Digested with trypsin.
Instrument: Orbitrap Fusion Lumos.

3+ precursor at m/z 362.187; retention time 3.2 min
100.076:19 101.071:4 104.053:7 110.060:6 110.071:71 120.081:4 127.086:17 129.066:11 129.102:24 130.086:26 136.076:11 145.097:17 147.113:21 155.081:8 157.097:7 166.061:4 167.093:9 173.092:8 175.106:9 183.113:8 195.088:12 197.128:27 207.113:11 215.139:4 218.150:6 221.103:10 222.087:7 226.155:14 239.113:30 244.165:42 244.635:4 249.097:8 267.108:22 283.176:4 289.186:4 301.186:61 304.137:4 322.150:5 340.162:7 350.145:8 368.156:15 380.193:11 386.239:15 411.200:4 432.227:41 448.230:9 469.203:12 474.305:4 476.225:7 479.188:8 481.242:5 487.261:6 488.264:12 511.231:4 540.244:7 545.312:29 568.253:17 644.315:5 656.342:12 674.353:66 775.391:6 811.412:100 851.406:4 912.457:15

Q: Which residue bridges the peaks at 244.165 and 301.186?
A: The match is glycine (G): gap 57.021, residue mass 57.021.

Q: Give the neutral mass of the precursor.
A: By the relation M = (m/z − 1.00728) × 3, M is 1083.539 Da.

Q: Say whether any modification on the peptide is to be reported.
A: No, none to report.

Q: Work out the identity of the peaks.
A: 147.113: y1 | 244.165: y2 | 301.186: y3 | 432.227: y4 | 545.312: y5 | 674.353: y6 | 811.412: y7 | 912.457: y8 | 173.092: b2 | 411.200: b4 | 540.244: b5 | 129.102: y1-H2O | 130.086: y1-NH3 | 226.155: y2-H2O | 283.176: y3-H2O | 656.342: y6-H2O | 155.081: b2-H2O | 145.097: a2 | 221.103: internal TH-H2O | 239.113: internal TH | 249.097: internal HE-H2O | 267.108: internal HE | 322.150: internal TTH-H2O | 340.162: internal TTH | 350.145: internal THE-H2O | 368.156: internal THE | 380.193: internal HEI | 469.203: internal TTHE | 481.242: internal THEI | 511.231: internal HEIM | 104.053: immonium M | 110.071: immonium H

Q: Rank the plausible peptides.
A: ATTHEIMGPK
Conf.: 0.99

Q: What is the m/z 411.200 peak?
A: That's b4 at m/z 411.200, in other words the first 4 residues (ATTH), charge 1+.

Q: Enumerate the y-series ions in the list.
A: y1, y2, y3, y4, y5, y6, y7 and y8.

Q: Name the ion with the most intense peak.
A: At m/z 811.412: y7, corresponding to the last 7 residues (HEIMGPK), charge 1+.